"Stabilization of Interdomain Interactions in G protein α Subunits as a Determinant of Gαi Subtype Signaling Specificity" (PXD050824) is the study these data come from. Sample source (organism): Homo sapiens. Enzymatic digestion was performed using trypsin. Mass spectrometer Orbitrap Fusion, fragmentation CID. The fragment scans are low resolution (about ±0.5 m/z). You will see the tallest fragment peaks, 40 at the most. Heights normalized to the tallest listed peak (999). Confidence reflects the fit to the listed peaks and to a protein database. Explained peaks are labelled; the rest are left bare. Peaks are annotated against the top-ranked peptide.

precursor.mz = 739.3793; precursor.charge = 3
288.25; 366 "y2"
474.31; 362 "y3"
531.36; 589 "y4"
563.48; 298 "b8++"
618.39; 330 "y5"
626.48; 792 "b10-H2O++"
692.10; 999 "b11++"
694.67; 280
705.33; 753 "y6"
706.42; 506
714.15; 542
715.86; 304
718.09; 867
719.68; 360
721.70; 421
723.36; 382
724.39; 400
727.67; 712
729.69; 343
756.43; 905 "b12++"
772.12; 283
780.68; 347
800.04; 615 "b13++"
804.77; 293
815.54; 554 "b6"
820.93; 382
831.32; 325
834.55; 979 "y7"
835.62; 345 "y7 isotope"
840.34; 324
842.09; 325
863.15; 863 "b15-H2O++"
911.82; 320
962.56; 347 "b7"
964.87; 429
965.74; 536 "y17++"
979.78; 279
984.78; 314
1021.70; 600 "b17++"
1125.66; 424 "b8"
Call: [TMT6plex]-GLSVNDFYSGLESSGWLR (near certain, 99%)
Mods: a TMT 6/10/11-plex tag on the N-terminus; Chemical formula: C97[13C]4H151N24[15N]O31; Calculated monoisotopic mass: 2215.1112 Da; Explained intensity: 55%; Residues the ladder does not order: L2-D6, S9-L11